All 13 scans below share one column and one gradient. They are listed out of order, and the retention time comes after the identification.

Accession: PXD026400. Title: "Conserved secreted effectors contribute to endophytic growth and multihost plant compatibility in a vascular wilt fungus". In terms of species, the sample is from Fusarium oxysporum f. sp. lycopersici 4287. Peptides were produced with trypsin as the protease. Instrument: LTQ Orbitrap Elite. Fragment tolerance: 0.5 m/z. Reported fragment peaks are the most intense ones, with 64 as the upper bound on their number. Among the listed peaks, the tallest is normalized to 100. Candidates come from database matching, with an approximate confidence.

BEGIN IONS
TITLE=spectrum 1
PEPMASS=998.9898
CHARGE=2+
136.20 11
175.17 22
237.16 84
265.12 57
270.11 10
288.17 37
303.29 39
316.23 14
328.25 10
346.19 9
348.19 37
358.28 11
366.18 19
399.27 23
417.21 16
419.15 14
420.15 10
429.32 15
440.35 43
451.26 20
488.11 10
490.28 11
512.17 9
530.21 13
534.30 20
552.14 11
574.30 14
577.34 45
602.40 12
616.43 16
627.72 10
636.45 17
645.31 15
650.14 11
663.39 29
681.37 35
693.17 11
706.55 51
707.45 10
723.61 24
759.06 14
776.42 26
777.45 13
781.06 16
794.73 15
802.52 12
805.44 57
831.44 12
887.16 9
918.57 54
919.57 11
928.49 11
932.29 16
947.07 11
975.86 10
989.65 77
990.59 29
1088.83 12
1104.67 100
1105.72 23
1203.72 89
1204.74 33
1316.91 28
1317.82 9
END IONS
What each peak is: {"imm. Y": 136.20, "y1": 175.17, "a2": 237.16, "b2": 265.12, "y3": 303.29, "b3-H2O": 348.19, "b3": 366.18, "y4": 440.35, "b5-H2O": 534.30, "y5": 577.34, "y11++": 602.40, "b6-H2O": 663.39, "b6": 681.37, "y6": 706.55, "y6 iso1": 707.45, "y13++": 723.61, "b7-H2O": 776.42, "b7-H2O iso1": 777.45, "y14++": 781.06, "y7": 805.44, "y8": 918.57, "y8 iso1": 919.57, "y9": 989.65, "y9 iso1": 990.59, "y10": 1104.67, "y10 iso1": 1105.72, "y11": 1203.72, "y11 iso1": 1204.74, "y12": 1316.91, "y12 iso1": 1317.82}
Candidate: TYTADEIVDALVEHHGAR
Probability: 99%
Elution time: 79.9 minutes

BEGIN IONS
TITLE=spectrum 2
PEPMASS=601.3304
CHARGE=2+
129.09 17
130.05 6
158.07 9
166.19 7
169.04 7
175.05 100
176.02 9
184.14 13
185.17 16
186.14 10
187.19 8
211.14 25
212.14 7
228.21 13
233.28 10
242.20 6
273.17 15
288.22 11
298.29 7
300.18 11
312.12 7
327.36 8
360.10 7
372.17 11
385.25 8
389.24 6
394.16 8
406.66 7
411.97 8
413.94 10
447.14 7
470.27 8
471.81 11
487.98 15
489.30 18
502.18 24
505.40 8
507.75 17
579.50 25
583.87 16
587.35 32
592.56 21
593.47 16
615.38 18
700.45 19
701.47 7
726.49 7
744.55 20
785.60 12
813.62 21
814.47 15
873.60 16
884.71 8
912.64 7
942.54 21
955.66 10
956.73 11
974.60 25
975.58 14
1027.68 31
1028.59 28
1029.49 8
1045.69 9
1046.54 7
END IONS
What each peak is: {"y1": 175.05, "b2-NH3": 211.14, "b2": 228.21, "y2-NH3": 273.17, "b3-NH3": 312.12, "y3-NH3": 372.17, "y3": 389.24, "y8++": 487.98, "y4": 502.18, "b5": 587.35, "prec-H2O++": 592.56, "y5": 615.38, "b6": 700.45, "b6 iso1": 701.47, "y6-H2O": 726.49, "y6": 744.55, "b7": 813.62, "y7": 873.60, "a8": 884.71, "b8": 912.64, "y8": 974.60, "y8 iso1": 975.58, "b9": 1027.68}
Candidate: ARTEEILVDR
Probability: 99%
Elution time: 27.9 minutes

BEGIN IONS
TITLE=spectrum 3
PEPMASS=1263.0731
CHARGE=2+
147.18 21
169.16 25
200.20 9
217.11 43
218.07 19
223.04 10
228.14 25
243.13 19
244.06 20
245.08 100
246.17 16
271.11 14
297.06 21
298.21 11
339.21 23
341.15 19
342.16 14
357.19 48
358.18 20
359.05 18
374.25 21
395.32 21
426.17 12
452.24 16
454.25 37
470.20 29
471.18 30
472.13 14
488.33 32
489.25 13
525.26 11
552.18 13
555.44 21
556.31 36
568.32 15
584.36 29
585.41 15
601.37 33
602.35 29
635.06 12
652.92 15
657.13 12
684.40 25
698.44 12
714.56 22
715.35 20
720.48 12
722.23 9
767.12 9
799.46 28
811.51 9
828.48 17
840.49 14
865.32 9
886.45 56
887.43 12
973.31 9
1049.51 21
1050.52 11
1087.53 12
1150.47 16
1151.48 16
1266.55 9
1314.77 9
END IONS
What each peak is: {"y1": 147.18, "a2": 217.11, "b2": 245.08, "y4": 454.25, "y5": 555.44, "b5-NH3": 584.36, "b5": 601.37, "y6": 684.40, "b6": 714.56, "y7": 799.46, "b7-NH3": 811.51, "b7": 828.48, "y8": 886.45, "y8 iso1": 887.43, "y9": 1049.51, "y9 iso1": 1050.52, "y10": 1150.47}
Candidate: IMIENLNPAESYTYSDETGSYK
Probability: 99%
Elution time: 82.6 minutes

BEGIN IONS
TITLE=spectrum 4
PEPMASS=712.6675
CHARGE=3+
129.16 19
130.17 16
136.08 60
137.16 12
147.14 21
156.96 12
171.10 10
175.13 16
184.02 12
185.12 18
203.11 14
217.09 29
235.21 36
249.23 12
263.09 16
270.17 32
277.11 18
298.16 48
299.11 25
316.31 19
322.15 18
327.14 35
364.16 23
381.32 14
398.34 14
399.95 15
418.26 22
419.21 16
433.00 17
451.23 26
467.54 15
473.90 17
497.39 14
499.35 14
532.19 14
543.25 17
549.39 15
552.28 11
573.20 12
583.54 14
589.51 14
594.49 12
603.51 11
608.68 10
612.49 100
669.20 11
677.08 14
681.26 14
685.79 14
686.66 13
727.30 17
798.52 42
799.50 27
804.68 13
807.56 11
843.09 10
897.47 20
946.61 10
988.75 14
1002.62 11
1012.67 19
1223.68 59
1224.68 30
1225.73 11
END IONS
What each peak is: {"y1-H2O": 129.16, "imm. Y": 136.08, "y1": 147.14, "a2": 175.13, "b2-H2O": 185.12, "b2": 203.11, "b3-H2O": 298.16, "b3": 316.31, "y8++": 399.95, "y4": 418.26, "y6-H2O": 594.49, "y6 or y12++": 612.49, "y13++": 685.79, "y7": 727.30, "y8": 798.52, "y8 iso1": 799.50, "y9": 897.47, "y10": 1012.67, "y12": 1223.68, "y12 iso1": 1224.68}
Candidate: DSIYASEFPNDVADGHASLK
Probability: 99%
Elution time: 66.8 minutes

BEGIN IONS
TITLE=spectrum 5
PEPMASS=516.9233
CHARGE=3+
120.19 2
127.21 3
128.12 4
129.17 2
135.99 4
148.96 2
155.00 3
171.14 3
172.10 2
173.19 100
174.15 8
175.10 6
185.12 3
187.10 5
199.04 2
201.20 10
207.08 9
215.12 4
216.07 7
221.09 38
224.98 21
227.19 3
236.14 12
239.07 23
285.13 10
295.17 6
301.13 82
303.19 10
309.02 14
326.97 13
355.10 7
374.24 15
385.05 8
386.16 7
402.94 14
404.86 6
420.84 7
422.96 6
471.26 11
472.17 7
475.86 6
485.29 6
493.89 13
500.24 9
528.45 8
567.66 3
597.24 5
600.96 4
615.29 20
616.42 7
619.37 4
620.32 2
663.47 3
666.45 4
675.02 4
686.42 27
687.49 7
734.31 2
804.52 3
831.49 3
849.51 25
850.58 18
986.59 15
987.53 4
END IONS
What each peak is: {"imm. F": 120.19, "a2": 173.19, "b2": 201.20, "y2-NH3": 215.12, "y5++": 236.14, "y3-H2O": 285.13, "y3": 303.19, "y4": 374.24, "y5": 471.26, "y10++": 493.89, "y6": 528.45, "y7": 615.29, "y7 iso1": 616.42, "y13++": 675.02, "y8": 686.42, "y8 iso1": 687.49, "y9-H2O": 831.49, "y9": 849.51, "y10": 986.59, "y10 iso1": 987.53}
Candidate: SLNTFHYASGPAAGR
Probability: 99%
Elution time: 34.3 minutes

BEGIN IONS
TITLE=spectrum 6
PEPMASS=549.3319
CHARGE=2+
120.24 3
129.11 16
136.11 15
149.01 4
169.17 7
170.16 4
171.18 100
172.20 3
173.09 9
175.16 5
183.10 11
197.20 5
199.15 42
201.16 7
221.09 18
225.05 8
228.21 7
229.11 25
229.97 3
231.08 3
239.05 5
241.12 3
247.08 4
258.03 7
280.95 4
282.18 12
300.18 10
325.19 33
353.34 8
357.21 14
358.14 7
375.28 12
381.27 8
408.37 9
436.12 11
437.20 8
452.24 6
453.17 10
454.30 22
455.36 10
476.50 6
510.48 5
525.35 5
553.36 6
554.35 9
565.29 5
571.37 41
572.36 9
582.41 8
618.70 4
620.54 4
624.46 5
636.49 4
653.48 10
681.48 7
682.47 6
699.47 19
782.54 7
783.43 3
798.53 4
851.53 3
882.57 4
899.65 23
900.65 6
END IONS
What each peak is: {"a2": 171.18, "b2": 199.15, "y2-H2O": 229.11, "y2": 247.08, "b3-H2O": 282.18, "b3": 300.18, "y3-H2O": 357.21, "y3": 375.28, "b4-H2O": 381.27, "b5-NH3": 510.48, "y5-H2O": 553.36, "y5-NH3": 554.35, "y5": 571.37, "y5 iso1": 572.36, "b6": 624.46, "y6-H2O": 681.48, "y6": 699.47, "y7": 798.53, "b8": 851.53, "y8-NH3": 882.57, "y8": 899.65, "y8 iso1": 900.65}
Candidate: VVTVKPVQEV
Probability: 99%
Elution time: 37.9 minutes

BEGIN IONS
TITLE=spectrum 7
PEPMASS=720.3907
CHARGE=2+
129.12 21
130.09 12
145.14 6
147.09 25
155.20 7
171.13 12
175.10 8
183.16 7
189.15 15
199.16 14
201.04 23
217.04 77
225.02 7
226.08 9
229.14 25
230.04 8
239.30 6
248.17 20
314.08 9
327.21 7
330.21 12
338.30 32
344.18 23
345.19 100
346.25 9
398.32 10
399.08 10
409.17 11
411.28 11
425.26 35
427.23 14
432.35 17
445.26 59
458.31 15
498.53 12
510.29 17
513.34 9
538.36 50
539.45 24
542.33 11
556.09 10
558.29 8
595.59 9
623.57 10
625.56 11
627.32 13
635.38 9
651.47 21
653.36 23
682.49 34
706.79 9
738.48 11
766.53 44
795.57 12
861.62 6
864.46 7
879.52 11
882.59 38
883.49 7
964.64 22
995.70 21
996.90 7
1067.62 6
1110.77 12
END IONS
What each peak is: {"y1-H2O": 129.12, "y1": 147.09, "a2": 189.15, "b2-H2O": 199.16, "b2": 217.04, "y2": 248.17, "y3-H2O": 327.21, "b3": 330.21, "y3": 345.19, "y7++": 398.32, "b4-H2O": 427.23, "b4": 445.26, "y4": 458.31, "y9++": 498.53, "y10++": 556.09, "b5": 558.29, "y5": 595.59, "b6-H2O": 627.32, "y6": 682.49, "y7": 795.57, "y8-H2O": 864.46, "y8": 882.59, "y8 iso1": 883.49, "y9": 995.70, "a10": 1067.62, "y10": 1110.77}
Candidate: TDLDLSISHIPTK
Probability: 99%
Elution time: 59.3 minutes

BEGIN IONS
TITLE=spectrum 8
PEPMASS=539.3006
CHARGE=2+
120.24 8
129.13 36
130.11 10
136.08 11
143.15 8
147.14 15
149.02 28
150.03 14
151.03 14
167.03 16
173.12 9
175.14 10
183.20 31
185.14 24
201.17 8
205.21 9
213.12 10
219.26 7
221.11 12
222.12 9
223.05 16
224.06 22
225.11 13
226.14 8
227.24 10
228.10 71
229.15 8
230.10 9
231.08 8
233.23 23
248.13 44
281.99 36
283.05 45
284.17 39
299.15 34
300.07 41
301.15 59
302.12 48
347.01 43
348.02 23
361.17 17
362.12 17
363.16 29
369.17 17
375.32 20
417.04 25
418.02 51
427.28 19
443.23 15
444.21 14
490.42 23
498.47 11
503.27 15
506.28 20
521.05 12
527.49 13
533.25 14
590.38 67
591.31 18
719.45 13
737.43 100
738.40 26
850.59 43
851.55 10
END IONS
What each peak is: {"imm. F": 120.24, "b2": 129.13, "y1": 147.14, "b3": 228.10, "y2": 248.13, "y3": 363.16, "y5": 533.25, "y6": 590.38, "y6 iso1": 591.31, "y7-H2O": 719.45, "y7": 737.43, "y7 iso1": 738.40, "y8": 850.59, "y8 iso1": 851.55}
Candidate: GAVIFGGLDTK
Probability: 99%
Elution time: 63.3 minutes

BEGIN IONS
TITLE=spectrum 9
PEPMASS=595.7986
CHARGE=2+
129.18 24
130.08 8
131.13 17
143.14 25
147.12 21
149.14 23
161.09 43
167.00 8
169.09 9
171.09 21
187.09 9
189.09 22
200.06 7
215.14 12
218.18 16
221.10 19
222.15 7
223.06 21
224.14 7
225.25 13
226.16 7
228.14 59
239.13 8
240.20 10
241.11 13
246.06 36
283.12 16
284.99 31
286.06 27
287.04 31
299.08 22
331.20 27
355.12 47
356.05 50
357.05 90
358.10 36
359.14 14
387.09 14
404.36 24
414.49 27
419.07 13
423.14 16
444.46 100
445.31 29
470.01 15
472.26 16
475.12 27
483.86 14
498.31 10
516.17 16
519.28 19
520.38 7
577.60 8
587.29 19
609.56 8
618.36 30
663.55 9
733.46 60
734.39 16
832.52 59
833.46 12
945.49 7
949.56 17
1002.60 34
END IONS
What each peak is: {"y1-H2O": 129.18, "y1": 147.12, "a2": 161.09, "b2-H2O": 171.09, "b2": 189.09, "a3 or y2": 218.18, "b3-H2O": 228.14, "b3": 246.06, "a4": 331.20, "y4": 404.36, "y5": 519.28, "y5 iso1": 520.38, "y6": 618.36, "y7": 733.46, "y7 iso1": 734.39, "y8": 832.52, "y8 iso1": 833.46, "y10": 1002.60}
Candidate: TSGLVDVDDAAK
Probability: 99%
Elution time: 38.0 minutes

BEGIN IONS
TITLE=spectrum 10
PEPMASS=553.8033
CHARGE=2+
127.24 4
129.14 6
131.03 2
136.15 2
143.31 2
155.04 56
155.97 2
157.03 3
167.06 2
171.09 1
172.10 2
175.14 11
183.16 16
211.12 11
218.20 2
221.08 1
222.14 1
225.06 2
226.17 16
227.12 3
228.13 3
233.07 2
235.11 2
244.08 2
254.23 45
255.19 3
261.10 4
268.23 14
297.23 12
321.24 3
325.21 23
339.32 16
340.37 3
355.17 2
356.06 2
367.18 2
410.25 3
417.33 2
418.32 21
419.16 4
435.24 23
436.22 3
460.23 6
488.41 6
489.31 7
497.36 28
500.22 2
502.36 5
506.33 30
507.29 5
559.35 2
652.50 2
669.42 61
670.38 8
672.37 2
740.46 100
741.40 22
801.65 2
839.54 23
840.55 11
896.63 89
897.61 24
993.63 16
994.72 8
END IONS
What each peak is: {"imm. Y": 136.15, "y1": 175.14, "a2": 183.16, "b2": 211.12, "b3": 268.23, "y2-NH3": 321.24, "a4": 339.32, "b4": 367.18, "y3-H2O": 417.33, "y3-NH3": 418.32, "y3-NH3 iso1": 419.16, "y3": 435.24, "y3 iso1": 436.22, "y4-H2O": 488.41, "y4-NH3": 489.31, "y9++": 497.36, "y4": 506.33, "y4 iso1": 507.29, "y5": 669.42, "y5 iso1": 670.38, "b7": 672.37, "y6": 740.46, "y6 iso1": 741.40, "y7": 839.54, "y7 iso1": 840.55, "y8": 896.63, "y8 iso1": 897.61, "y9": 993.63, "y9 iso1": 994.72}
Candidate: LPGVAYAPYR
Probability: 99%
Elution time: 53.0 minutes

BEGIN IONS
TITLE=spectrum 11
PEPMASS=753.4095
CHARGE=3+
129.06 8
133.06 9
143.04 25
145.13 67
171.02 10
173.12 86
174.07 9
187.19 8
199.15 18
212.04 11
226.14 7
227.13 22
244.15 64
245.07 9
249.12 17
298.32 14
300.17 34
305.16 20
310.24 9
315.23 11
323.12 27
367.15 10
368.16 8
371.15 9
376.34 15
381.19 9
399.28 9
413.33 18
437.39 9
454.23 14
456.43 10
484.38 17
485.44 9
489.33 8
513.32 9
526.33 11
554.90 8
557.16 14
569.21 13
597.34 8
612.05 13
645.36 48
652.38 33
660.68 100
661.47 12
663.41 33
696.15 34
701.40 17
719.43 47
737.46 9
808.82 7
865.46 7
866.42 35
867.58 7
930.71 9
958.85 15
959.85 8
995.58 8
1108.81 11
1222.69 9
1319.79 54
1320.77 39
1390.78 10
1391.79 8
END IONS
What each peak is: {"a2": 145.13, "b2": 173.12, "b3-H2O": 226.14, "b3": 244.15, "a4": 315.23, "y3 or y6++": 376.34, "y4": 489.33, "y9++": 554.90, "y10++": 612.05, "y5": 652.38, "y11++": 660.68, "y12++ or y19+++": 696.15, "b8-H2O": 737.46, "y14++": 808.82, "y15++": 865.46, "y7": 866.42, "y7 iso1": 867.58, "y17++": 958.85, "y10": 1222.69, "y11": 1319.79, "y11 iso1": 1320.77, "y12": 1390.78, "y12 iso1": 1391.79}
Candidate: TAAVGEILLAPNNKDVYISNR
Probability: 99%
Elution time: 71.4 minutes

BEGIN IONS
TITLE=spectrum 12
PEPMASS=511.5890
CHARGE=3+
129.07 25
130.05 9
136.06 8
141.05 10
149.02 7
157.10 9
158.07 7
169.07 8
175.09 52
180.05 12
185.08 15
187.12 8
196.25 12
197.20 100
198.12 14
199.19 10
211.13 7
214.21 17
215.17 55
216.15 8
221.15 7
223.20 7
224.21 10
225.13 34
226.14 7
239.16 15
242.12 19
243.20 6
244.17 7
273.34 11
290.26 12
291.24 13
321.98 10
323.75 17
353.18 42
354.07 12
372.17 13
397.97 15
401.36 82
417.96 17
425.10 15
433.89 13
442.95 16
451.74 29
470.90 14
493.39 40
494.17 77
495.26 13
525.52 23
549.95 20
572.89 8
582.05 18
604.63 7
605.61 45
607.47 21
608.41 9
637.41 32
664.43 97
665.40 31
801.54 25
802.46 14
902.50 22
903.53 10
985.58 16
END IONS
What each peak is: {"y1-H2O": 157.10, "y1": 175.09, "a2": 215.17, "b2-H2O": 225.13, "y2": 290.26, "b3-H2O": 353.18, "b3-H2O iso1": 354.07, "y7++": 401.36, "y8++": 451.74, "y4": 494.17, "y4 iso1": 495.26, "y9++": 525.52, "y10-H2O++": 572.89, "y10++": 582.05, "y5": 607.47, "y5 iso1": 608.41, "y6": 664.43, "y6 iso1": 665.40, "y7": 801.54, "y7 iso1": 802.46, "y8": 902.50, "y8 iso1": 903.53}
Candidate: ELQIM[Oxidation]THGIGFDR
Probability: 99%
Elution time: 61.4 minutes

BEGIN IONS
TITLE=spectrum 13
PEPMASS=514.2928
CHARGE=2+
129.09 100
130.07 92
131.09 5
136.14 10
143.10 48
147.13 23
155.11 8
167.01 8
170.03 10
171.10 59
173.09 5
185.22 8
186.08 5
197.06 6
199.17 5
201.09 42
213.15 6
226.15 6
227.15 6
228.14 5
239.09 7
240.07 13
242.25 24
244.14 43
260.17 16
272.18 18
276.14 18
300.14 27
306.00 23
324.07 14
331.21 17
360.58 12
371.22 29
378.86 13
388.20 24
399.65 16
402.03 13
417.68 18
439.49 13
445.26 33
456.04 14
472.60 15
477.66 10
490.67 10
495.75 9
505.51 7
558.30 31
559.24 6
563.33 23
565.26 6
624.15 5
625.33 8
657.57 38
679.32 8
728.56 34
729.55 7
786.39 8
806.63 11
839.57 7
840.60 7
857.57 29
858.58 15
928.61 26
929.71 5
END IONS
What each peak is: {"y1-H2O": 129.09, "a2": 143.10, "y1": 147.13, "b2": 171.10, "y2-H2O": 226.15, "y2-NH3": 227.15, "y2": 244.14, "a3": 272.18, "b3": 300.14, "y3": 331.21, "b4": 371.22, "y4": 445.26, "prec-H2O++": 505.51, "y5": 558.30, "y5 iso1": 559.24, "b6-H2O": 565.26, "y6": 657.57, "b7-H2O": 679.32, "y7": 728.56, "y7 iso1": 729.55, "y8-H2O": 839.57, "y8-NH3": 840.60, "y8": 857.57, "y8 iso1": 858.58, "y9": 928.61, "y9 iso1": 929.71}
Candidate: VAEAVINSPK
Probability: 99%
Elution time: 26.8 minutes